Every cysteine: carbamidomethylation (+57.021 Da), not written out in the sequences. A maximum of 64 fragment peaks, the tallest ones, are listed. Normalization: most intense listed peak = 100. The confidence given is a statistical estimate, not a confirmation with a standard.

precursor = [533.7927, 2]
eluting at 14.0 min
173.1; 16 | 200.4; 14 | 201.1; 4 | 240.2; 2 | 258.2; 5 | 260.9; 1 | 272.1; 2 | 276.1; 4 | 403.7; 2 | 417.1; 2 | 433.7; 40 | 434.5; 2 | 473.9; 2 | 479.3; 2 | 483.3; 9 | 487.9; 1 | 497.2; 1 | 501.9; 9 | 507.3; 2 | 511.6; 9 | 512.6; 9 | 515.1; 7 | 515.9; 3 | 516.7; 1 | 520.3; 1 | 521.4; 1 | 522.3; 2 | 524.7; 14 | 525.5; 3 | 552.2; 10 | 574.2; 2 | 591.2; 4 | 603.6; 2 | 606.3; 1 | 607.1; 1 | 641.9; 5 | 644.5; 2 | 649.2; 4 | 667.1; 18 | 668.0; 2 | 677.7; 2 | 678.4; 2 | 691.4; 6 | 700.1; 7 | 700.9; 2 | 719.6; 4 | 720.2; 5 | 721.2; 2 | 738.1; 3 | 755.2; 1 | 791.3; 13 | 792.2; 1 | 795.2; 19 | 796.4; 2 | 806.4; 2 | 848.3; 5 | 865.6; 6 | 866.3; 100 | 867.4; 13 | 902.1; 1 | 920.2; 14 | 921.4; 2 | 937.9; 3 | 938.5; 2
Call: TVAKDYIEK, probability 0.99
Elemental formula: C48H79N11O16
Error: +0.2 ppm
Share of listed intensity explained: 71%
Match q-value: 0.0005
Observed mass: 1065.571 Da
Order taken from the database: Y6-I7
Peak annotations: 276.1 is y2, 552.2 is y4, 667.1 is y5, 795.2 is y6, 866.3 is y7, 433.7 is y7^2+, 483.3 is y8^2+, 200.4 is b4^2+, 515.1 is b5, 791.3 is b7, 920.2 is b8, 649.2 is y5-H2O, 848.3 is y7-H2O, 173.1 is a2, 524.7 is p-H2O^2+, 515.9 is b5 isotope, 668.0 is y5 isotope, 792.2 is b7 isotope, 796.4 is y6 isotope, 867.4 is y7 isotope, 921.4 is b8 isotope

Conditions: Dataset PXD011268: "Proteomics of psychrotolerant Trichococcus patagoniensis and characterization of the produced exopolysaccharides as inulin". The origin of the sample is Trichococcus patagoniensis. The sample: strain: DSM 18806T; material: cells; treatment: growth at 30 °C; extract: French press lysate, in-gel tryptic digest; fraction: gel slice b. The digest was prepared with trypsin. Mass spectrometer: LTQ Orbitrap. Fragmentation method: CID. Fragment masses are of low resolution, good to about 0.5 m/z.